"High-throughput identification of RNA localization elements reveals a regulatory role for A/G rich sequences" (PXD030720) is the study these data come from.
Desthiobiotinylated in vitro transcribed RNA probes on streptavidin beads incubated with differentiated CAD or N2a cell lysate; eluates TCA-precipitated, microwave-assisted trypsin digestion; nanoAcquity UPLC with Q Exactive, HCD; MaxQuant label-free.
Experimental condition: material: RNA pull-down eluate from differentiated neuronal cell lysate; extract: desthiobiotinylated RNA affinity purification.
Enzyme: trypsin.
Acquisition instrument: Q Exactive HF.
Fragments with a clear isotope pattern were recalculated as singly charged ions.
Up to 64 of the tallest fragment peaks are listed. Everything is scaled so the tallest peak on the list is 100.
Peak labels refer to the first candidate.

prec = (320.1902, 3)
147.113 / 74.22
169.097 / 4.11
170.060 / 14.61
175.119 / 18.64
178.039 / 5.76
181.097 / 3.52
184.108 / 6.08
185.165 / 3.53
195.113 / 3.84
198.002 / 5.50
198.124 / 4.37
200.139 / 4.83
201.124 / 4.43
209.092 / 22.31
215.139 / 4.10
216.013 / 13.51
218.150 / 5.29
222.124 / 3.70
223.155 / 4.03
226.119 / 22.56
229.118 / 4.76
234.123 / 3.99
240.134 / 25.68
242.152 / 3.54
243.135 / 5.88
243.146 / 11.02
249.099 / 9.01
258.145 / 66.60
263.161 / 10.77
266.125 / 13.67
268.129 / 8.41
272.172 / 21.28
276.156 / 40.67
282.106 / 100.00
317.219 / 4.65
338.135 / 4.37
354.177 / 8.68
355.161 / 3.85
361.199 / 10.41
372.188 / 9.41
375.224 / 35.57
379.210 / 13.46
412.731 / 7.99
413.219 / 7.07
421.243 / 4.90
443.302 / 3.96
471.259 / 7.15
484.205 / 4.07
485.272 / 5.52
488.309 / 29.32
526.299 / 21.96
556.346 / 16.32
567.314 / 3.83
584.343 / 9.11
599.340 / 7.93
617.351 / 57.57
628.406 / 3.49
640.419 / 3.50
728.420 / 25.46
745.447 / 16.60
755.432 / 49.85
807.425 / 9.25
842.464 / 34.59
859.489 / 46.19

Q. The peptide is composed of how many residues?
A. It has 8 residues.

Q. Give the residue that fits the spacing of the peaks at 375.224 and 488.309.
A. The residue mass of leucine or isoleucine (L/I) is 113.084, which matches the gap of 113.085.

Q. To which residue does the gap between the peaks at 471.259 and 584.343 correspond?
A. Delta = 113.084; match: leucine or isoleucine (L/I) (residue mass 113.084).

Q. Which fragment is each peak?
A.
y1 +K: 147.113
y2 +E: 276.156
y3 +V: 375.224
y4 +L: 488.309
y5 +E: 617.351
y6 +K: 745.447
y7 +N: 859.489
b4: 471.259
b5 +L: 584.343
y2-H2O: 258.145
y5-H2O: 599.340
y6-NH3: 728.420
y7-NH3: 842.464
y7-H2O++: 421.243
b5-NH3: 567.314
a5: 556.346
internal-VE-CO: 201.124
internal-EL-CO: 215.139
internal-VE: 229.118
internal-EL: 243.135
internal-NK: 243.146
internal-NKE-H2O: 354.177
internal-NKE: 372.188
internal-NKEL: 485.272

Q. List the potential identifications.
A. VNKELVEK - 99%

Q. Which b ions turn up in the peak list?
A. b4 and b5.

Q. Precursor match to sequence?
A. Theoretical m/z 320.1904; mass error -0.8 ppm.

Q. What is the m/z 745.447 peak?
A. m/z 745.447 is identified as y6, representing the last 6 residues (KELVEK), charge 1+.